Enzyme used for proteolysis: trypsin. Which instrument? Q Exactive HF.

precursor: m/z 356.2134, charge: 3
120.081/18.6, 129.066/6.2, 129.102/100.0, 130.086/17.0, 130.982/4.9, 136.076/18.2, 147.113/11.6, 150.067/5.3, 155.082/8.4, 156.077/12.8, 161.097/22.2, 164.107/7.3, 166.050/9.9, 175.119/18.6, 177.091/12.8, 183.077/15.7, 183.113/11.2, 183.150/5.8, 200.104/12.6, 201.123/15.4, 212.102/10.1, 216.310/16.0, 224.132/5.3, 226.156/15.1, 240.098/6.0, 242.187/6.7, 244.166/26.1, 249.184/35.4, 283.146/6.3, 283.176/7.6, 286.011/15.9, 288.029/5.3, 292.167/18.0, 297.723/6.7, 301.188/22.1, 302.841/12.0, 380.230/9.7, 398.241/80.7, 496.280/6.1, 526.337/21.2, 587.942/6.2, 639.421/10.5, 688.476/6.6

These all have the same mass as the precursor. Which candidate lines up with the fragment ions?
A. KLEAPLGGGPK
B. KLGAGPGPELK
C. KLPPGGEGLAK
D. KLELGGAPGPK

Candidate D: KLELGGAPGPK. b and y ions matched: 4 for A, 2 for B, 2 for C and 6 for D.

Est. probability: 99%
Peak annotations:
y1	147.113
y2	244.166
y3	301.188
y4	398.241
y7++	292.167
b2	242.187
y1-H2O	129.102
y1-NH3	130.086
y2-H2O	226.156
y3-H2O	283.176
y4-H2O	380.230